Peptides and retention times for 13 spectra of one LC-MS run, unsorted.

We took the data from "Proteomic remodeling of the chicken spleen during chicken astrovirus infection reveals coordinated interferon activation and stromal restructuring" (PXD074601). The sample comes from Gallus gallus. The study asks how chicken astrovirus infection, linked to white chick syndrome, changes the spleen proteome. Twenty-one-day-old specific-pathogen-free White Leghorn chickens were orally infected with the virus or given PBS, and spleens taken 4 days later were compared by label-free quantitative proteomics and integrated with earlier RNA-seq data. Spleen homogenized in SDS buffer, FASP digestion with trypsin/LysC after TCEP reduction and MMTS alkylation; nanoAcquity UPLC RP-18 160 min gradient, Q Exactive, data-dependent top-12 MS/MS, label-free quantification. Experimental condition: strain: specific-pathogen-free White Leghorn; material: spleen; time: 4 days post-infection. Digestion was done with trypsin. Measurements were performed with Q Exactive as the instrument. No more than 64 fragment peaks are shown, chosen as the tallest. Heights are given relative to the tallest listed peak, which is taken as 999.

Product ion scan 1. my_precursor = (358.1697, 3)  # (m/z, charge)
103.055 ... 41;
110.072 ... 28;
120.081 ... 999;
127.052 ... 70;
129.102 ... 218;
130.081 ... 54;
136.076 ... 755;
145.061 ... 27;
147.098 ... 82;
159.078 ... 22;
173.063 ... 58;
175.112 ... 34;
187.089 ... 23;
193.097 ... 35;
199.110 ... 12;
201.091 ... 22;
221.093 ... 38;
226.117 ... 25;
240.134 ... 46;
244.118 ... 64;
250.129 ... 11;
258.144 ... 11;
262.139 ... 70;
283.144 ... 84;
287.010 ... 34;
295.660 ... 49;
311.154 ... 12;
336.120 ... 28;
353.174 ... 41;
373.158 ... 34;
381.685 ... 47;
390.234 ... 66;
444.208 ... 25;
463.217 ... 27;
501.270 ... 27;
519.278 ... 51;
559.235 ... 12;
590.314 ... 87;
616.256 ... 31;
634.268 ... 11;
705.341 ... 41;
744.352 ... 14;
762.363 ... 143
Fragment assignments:
y2: 262.139
y3: 390.234
y4: 519.278
y5: 590.314
y5^2: 295.660
y6: 705.341
y6^2: 353.174
y7: 762.363
y7^2: 381.685
y8^2: 463.217
y1-18: 129.102
y4-18: 501.270
y7-18: 744.352
a2: 283.144
internal-YG-28: 193.097
internal-YG: 221.093
internal-EK-18: 240.134
internal-EK: 258.144
internal-YGD: 336.120
internal-DAEK: 444.208
Imm-F: 120.081
Imm-Y: 136.076
Peptide call: FYGDAEKDK [99%]
Elution time: 23.0 minutes

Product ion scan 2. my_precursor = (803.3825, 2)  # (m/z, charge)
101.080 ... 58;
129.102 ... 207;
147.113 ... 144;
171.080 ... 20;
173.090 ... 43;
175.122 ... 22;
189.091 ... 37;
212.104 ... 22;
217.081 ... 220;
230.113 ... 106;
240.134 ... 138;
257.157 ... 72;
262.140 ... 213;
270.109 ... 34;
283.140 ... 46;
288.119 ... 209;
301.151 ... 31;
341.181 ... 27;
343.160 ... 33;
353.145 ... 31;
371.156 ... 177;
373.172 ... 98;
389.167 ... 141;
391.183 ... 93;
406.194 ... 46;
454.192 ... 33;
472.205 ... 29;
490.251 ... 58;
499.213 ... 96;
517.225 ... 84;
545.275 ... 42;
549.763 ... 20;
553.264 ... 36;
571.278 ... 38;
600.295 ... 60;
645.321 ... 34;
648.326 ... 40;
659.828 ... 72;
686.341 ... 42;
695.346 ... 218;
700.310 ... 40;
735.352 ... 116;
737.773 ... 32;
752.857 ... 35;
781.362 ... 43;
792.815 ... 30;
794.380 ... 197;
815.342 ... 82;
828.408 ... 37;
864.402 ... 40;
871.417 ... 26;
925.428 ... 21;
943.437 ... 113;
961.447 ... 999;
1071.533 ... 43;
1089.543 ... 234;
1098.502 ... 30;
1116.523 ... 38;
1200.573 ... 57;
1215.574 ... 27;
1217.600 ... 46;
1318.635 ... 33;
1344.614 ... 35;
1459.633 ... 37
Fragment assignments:
y1: 147.113
y2: 262.140
y3: 391.183
y4: 490.251
y6: 648.326
y7: 735.352
y8: 864.402
y9: 961.447
y10: 1089.543
y10^2: 545.275
y11: 1217.600
y12^2: 659.828
y13^2: 695.346
y14^2: 752.857
b2: 217.081
b3: 288.119
b4: 389.167
b5: 517.225
b6: 645.321
b8: 871.417
b11: 1116.523
y1-18: 129.102
y3-18: 373.172
y9-18: 943.437
y10-18: 1071.533
y11-17: 1200.573
y11-18^2: 600.295
y13-18^2: 686.341
b3-18: 270.109
b4-18: 371.156
b5-18: 499.213
b11-18: 1098.502
precursor-18^2: 794.380
internal-TQ-18: 212.104
internal-TQ: 230.113
internal-ATQ-18: 283.140
internal-ATQ: 301.151
internal-PESGT: 472.205
Peptide call: TDATQKPESGTVEDK [99%]
Elution time: 19.8 minutes

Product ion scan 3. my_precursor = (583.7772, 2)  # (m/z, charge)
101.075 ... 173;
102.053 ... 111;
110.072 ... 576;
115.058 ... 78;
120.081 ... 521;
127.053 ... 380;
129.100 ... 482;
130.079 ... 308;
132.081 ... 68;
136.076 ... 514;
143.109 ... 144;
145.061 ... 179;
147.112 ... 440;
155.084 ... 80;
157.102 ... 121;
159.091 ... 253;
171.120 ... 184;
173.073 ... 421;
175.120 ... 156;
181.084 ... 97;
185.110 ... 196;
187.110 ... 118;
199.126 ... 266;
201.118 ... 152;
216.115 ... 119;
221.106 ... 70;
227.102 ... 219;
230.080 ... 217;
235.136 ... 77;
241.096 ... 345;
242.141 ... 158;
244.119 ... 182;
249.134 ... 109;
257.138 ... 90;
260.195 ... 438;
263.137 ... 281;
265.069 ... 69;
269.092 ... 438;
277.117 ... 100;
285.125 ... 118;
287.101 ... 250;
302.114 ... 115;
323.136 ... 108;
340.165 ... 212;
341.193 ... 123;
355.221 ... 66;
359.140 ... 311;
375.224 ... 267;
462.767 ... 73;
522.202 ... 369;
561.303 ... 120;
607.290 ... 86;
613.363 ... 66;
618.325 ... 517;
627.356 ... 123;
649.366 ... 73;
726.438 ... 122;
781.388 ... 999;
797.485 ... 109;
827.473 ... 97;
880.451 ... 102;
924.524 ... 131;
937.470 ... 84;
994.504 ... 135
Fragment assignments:
y1: 147.112
y2: 260.195
y3: 375.224
y4: 561.303
y5: 618.325
y6: 781.388
y7: 880.451
y8: 937.470
y9: 994.504
b3: 230.080
b4: 287.101
b4-18: 269.092
a2: 145.061
internal-YGWD: 522.202
Imm-Y: 136.076
Imm-W: 159.091
Peptide call: GDGGVYGWDLK [99%]
Elution time: 87.1 minutes

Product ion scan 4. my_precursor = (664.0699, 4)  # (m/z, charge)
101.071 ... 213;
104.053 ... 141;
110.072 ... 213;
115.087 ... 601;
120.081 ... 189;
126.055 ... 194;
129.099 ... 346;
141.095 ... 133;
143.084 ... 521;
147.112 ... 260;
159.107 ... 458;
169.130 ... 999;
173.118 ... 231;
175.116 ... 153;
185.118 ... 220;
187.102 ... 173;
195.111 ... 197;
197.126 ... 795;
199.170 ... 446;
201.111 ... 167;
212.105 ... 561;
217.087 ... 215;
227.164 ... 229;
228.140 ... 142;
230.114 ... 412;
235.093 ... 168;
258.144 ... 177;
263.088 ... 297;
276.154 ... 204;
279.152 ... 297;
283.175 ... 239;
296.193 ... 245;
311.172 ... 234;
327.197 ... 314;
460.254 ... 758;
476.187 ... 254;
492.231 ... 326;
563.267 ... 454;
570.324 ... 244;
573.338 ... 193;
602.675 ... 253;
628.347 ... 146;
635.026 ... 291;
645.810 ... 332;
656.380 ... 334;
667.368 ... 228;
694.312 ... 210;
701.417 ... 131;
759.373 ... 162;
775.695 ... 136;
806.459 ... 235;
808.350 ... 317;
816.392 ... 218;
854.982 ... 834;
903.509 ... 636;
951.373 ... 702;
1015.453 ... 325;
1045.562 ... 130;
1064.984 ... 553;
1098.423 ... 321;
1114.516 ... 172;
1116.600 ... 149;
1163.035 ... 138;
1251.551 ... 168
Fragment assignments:
y1: 147.112
y2: 276.154
y4: 492.231
y5: 563.267
y6: 694.312
y7: 808.350
y11: 1251.551
y17^2: 1015.453
y18^2: 1064.984
y19^2: 1114.516
y20^2: 1163.035
y20^3: 775.695
b2: 143.084
b3: 230.114
y2-18: 258.144
b3-18: 212.105
b4-18: 311.172
a2: 115.087
Imm-Q: 101.071
Imm-M: 104.053
Imm-H: 110.072
Imm-F: 120.081
Peptide call: AASVPVVFDEHHLSEVQNMASEEK [99%]
Looks chimeric with: PVPPPPAPPPPPTLALANTEKPTLSR (4+), giving b2 197.126, y5 573.338, b7 656.380, y9 1045.562, y10 1116.600
Elution time: 100.0 minutes

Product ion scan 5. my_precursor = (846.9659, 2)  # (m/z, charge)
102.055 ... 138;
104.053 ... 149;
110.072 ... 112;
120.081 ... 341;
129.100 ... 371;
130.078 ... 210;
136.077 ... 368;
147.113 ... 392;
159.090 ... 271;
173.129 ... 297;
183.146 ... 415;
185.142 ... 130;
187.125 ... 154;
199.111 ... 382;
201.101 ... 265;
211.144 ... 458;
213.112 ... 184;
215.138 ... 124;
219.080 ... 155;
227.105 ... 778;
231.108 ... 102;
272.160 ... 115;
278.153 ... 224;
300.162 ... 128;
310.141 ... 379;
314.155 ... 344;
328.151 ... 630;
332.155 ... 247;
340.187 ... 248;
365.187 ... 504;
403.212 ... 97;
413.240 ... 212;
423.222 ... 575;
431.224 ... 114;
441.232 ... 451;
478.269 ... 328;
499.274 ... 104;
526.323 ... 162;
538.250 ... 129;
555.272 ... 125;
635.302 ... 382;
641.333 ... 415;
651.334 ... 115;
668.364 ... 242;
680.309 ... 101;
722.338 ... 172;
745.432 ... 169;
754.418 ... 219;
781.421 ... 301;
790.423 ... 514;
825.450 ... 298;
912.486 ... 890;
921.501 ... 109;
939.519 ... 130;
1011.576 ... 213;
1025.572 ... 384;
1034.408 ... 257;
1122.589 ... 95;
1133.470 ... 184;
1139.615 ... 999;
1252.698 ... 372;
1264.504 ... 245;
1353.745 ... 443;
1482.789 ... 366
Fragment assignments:
y1: 147.113
y2: 278.153
y3: 365.187
y4: 478.269
y5: 641.333
y6: 754.418
y7: 825.450
y8: 912.486
y9: 1025.572
y10: 1139.615
y11: 1252.698
y12: 1353.745
y13: 1482.789
y14^2: 790.423
b2: 211.144
b3: 340.187
b4: 441.232
b6: 668.364
b9: 939.519
y10-17: 1122.589
y14-18^2: 781.421
b4-18: 423.222
b6-17: 651.334
b9-18: 921.501
a4: 413.240
internal-TI: 215.138
internal-PE: 227.105
internal-LSA: 272.160
internal-PET-18: 310.141
internal-PET: 328.151
Imm-E: 102.055
Imm-M: 104.053
Imm-Y: 136.077
Peptide call: LPETINLSALYLSMK [99%]
Looks chimeric with: MSLVMVC[Methylthio]YSPDFEK (2+), giving b2 219.080, y4 538.250, y5 635.302, y6 722.338, y9 1133.470, y10 1264.504
Elution time: 147.7 minutes

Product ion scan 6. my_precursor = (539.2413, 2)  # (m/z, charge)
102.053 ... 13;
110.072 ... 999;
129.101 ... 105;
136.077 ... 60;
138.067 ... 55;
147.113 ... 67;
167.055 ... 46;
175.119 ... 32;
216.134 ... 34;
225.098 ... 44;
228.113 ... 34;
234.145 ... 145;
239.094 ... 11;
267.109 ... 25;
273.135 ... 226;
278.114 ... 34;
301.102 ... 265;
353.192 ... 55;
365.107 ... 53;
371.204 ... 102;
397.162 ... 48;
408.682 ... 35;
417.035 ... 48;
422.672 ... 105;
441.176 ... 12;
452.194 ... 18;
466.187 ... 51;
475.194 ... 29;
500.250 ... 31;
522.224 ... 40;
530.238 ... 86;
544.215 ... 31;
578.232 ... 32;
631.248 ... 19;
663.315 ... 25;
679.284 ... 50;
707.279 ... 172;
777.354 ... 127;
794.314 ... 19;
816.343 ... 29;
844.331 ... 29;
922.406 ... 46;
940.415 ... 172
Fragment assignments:
y1: 147.113
y2: 234.145
y3: 371.204
y4: 500.250
y5: 663.315
y6: 777.354
y7: 940.415
b4: 578.232
b5: 707.279
b6: 844.331
b6^2: 422.672
b7^2: 466.187
y1-18: 129.101
y2-18: 216.134
y3-18: 353.192
y7-18: 922.406
b3-18: 397.162
a2: 273.135
a5: 679.284
a6: 816.343
precursor-18^2: 530.238
internal-HS: 225.098
internal-EH: 267.109
internal-YN: 278.114
internal-YNY: 441.176
internal-NYEH: 544.215
Imm-H: 110.072
Imm-Y: 136.077
Peptide call: HYNYEHSK [99%]
Elution time: 16.1 minutes

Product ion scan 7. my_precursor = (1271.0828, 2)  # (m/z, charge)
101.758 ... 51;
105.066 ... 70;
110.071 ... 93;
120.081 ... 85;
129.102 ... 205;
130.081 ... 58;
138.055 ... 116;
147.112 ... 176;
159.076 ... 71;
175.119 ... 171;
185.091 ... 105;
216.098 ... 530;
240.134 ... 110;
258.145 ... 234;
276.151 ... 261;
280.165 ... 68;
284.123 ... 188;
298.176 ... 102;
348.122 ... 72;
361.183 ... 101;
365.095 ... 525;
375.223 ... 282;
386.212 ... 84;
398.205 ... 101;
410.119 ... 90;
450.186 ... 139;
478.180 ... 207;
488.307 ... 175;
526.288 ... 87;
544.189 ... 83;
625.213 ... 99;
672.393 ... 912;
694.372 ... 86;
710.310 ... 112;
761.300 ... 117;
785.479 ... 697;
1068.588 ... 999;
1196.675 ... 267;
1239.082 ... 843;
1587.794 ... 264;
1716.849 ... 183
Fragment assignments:
y1: 147.112
y2: 276.151
y3: 375.223
y4: 488.307
y6: 672.393
y7: 785.479
y10: 1068.588
y11: 1196.675
y15: 1716.849
b2: 216.098
b3: 365.095
b4: 478.180
b5: 625.213
y1-18: 129.102
y2-18: 258.145
a4: 450.186
precursor-64^2: 1239.082
internal-PS: 185.091
internal-LPS-18: 280.165
internal-PAD: 284.123
internal-LPS: 298.176
internal-M[Oxidation]EA: 348.122
internal-PSLVE: 526.288
Imm-F: 120.081
Peptide call: SQC[Methylthio]IM[Oxidation]EAEFDEKPADLPSLVEK [99%]
Elution time: 114.5 minutes

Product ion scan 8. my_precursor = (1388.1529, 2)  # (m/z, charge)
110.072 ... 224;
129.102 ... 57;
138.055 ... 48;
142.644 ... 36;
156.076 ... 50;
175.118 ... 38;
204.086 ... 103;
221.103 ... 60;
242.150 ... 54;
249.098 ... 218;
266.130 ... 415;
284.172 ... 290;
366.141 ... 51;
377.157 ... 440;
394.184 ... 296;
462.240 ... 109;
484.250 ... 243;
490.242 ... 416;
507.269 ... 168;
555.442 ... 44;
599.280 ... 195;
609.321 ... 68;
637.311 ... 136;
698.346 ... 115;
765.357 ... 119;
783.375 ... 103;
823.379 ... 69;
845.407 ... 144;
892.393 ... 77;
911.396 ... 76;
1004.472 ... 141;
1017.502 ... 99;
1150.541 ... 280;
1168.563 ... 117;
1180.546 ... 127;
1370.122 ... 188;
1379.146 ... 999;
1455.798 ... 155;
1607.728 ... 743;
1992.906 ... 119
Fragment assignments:
y2: 284.172
y4: 484.250
y5: 599.280
y6: 698.346
y7: 845.407
y9: 1017.502
y10: 1180.546
y14: 1607.728
y18: 1992.906
b2: 266.130
b3: 394.184
b4: 507.269
b6: 783.375
b10: 1168.563
y1-18: 129.102
b2-17: 249.098
b3-17: 377.157
b4-17: 490.242
b5-17: 637.311
b6-18: 765.357
b7-17: 823.379
precursor-18^2: 1379.146
internal-QI: 242.150
Imm-H: 110.072
Peptide call: QHQIFEGSLQPDNTYTAFVDAEHK [99%]
Elution time: 106.2 minutes

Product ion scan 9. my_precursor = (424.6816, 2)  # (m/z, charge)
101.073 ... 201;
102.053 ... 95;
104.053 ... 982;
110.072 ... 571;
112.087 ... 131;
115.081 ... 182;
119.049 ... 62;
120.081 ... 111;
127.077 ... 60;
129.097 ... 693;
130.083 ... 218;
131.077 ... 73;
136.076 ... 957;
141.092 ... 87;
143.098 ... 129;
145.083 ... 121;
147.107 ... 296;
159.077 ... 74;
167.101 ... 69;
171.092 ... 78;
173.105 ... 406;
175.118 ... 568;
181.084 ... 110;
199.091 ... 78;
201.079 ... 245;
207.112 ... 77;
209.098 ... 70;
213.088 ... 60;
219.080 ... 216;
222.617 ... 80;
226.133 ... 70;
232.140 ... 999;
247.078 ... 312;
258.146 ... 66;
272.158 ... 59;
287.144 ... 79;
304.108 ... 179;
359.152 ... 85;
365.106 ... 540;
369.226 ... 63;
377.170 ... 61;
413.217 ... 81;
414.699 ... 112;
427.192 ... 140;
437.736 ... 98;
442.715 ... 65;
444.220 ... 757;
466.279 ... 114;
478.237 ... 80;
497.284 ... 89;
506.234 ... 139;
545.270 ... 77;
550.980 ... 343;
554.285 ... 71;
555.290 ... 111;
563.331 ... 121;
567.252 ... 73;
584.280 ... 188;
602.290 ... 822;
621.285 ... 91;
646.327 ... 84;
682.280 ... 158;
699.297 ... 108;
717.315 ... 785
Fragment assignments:
y1: 175.118
y2: 232.140
y4: 444.220
y4^2: 222.617
y5: 545.270
y6: 602.290
y7: 717.315
b2: 247.078
y4-17: 427.192
y6-18: 584.280
y7-18: 699.297
a2: 219.080
internal-GT: 159.077
internal-PD: 213.088
Imm-M: 104.053
Imm-R-17: 112.087
Peptide call: MDGTPDGR [99%]
Elution time: 19.2 minutes

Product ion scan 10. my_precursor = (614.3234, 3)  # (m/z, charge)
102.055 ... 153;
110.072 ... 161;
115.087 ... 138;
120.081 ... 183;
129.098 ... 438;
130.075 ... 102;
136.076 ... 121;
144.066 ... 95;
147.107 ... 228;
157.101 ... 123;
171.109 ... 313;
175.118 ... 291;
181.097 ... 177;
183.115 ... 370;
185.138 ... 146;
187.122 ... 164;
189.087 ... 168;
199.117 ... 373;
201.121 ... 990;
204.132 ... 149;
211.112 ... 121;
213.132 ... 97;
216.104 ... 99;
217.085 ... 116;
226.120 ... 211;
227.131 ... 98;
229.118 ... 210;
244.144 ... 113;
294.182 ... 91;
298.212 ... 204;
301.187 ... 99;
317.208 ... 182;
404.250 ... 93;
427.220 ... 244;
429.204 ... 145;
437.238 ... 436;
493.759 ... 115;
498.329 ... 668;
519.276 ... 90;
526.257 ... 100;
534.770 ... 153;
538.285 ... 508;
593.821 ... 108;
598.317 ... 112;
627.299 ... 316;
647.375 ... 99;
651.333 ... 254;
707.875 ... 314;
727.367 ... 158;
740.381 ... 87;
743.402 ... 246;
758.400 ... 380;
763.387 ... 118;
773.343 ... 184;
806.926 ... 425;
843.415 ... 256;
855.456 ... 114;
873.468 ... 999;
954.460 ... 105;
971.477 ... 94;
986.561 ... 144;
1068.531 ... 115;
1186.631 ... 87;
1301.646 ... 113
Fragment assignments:
y3: 404.250
y4: 519.276
y5: 647.375
y7: 873.468
y7^2: 437.238
y8: 986.561
y10: 1186.631
y10^2: 593.821
y11^2: 651.333
y12^2: 707.875
y13^2: 758.400
y14^2: 806.926
y14^3: 538.285
b2: 229.118
b4: 427.220
y7-18: 855.456
a1: 102.055
a2: 201.121
internal-PEKDK: 598.317
internal-PTLDAE: 627.299
internal-PEKDKE: 727.367
Peptide call: EVPTLDAEIPEKDKEK [99%]
Elution time: 58.9 minutes

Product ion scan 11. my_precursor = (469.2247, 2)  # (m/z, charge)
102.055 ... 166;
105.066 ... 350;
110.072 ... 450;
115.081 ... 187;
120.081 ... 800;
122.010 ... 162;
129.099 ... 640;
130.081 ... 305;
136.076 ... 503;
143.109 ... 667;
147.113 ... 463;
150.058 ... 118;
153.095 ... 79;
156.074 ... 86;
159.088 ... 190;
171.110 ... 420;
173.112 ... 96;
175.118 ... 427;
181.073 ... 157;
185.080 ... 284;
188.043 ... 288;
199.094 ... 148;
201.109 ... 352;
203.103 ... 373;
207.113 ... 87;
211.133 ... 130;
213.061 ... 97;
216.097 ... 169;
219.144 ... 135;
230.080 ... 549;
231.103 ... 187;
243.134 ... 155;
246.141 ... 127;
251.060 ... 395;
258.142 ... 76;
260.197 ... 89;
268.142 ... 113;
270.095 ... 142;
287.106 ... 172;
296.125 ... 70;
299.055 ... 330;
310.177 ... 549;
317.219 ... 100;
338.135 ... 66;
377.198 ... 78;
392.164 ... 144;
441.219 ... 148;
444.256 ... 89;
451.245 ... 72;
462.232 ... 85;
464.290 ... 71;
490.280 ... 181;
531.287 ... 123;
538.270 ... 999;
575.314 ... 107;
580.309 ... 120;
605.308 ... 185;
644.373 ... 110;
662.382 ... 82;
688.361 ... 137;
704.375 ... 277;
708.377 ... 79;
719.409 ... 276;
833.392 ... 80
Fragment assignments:
y1: 147.113
y2: 310.177
y3: 441.219
y4: 538.270
y6: 708.377
b2: 230.080
internal-PMY: 392.164
Imm-Y: 136.076
Peptide call: NDGIPMYK [99%]
Looks chimeric with: TEVDIMAR (2+), giving y1 175.118, y3 377.198, y4 490.280, y5 605.308, y6 704.375
Elution time: 54.3 minutes

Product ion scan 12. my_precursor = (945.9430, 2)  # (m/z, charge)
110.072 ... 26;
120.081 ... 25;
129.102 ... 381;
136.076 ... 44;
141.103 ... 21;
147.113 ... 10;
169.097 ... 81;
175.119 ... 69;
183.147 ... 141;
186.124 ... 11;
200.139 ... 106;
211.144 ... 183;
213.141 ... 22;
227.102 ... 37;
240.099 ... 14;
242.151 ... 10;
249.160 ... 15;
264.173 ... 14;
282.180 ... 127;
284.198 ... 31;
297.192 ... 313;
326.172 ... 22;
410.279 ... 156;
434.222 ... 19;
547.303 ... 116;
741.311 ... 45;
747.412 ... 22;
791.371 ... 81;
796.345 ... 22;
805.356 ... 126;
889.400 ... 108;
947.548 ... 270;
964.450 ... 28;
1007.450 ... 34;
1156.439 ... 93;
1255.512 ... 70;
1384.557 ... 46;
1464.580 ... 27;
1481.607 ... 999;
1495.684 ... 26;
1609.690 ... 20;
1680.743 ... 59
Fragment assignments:
y1: 175.119
y3: 434.222
y4: 547.303
y6: 791.371
y8: 1007.450
y9: 1156.439
y10: 1255.512
y11: 1384.557
y12: 1481.607
y12^2: 741.311
y13: 1609.690
y13^2: 805.356
y14: 1680.743
y15^2: 889.400
b2: 211.144
b3: 282.180
b4: 410.279
y12-17: 1464.580
y13-18^2: 796.345
b3-18: 264.173
a2: 183.147
internal-PA-28: 141.103
internal-PA: 169.097
internal-AK: 200.139
internal-PE: 227.102
internal-IQ: 242.151
internal-PAK: 297.192
internal-PEV: 326.172
Peptide call: LPAKPEVC[Methylthio]TDEDIQMR [99%]
Elution time: 81.5 minutes

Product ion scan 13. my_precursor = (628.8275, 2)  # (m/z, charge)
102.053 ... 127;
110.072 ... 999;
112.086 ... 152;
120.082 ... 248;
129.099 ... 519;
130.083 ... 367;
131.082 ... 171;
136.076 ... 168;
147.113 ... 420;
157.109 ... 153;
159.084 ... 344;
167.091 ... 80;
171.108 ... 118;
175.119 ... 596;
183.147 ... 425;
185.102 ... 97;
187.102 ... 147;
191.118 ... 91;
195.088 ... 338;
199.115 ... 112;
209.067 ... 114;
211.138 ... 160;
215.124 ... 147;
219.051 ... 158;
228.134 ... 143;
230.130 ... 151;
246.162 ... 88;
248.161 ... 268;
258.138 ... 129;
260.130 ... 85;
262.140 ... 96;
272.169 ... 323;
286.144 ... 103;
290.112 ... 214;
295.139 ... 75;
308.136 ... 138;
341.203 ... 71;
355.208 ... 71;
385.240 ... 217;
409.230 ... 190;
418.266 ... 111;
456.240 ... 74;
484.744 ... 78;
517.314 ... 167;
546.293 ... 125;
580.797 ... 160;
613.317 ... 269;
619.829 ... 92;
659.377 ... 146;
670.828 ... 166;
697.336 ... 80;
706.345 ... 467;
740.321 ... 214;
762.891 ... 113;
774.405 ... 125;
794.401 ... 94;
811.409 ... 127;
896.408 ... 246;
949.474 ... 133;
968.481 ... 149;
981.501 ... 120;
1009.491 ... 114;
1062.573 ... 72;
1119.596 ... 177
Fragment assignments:
y1: 147.113
y2: 248.161
y4: 418.266
y9: 949.474
y10: 1062.573
y11: 1119.596
b2: 195.088
b7: 740.321
b9: 896.408
b10: 1009.491
a2: 167.091
a10: 981.501
precursor-18^2: 619.829
Imm-H: 110.072
Peptide call: HGLTESDVGITK [99%]
Elution time: 41.4 minutes